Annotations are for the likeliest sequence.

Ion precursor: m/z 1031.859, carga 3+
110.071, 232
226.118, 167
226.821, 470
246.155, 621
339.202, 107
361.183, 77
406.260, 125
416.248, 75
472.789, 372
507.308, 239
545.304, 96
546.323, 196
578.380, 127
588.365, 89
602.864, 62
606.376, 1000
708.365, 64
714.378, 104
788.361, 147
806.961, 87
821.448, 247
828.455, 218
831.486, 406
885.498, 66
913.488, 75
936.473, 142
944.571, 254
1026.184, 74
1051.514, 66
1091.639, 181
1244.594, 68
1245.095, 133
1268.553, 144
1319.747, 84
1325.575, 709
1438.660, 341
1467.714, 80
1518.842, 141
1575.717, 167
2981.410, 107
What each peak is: y2 at 246.155 | y3 at 361.183 | y5 at 545.304 | y6 at 708.365 | y7 at 821.448 | y8 at 936.473 | y11 at 1268.553 | y12 at 1325.575 | y13 at 1438.660 | y14 at 1575.717 | y14 2+ at 788.361 | y22 2+ at 1244.594 | b1 at 406.260 | b2 at 507.308 | b3 at 606.376 | b5 at 831.486 | b6 at 944.571 | b7 at 1091.639 | b9 at 1319.747 | b11 at 1518.842 | b12 2+ at 828.455 | b3-H2O at 588.365 | a3 at 578.380 | prec-NH3 3+ at 1026.184 | internal PQ at 226.118 | internal PQI at 339.202 | internal PQIFID at 714.378 | Imm-H at 110.071 | y22 2+ iso1 at 1245.095
What it could be: {"(tmtpro)-TTVPQIFIDAQHIGGC(cam)DDLYALDAR": "confident"}
PTMs: a TMTpro tag on the N-terminus and carbamidomethylation on C16; Calculated mass: 3092.5562 Da; Intensity explained: 80%; Measured neutral mass: 3092.555 Da

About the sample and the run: The digesting enzyme was trypsin. Recorded on Orbitrap Fusion Lumos.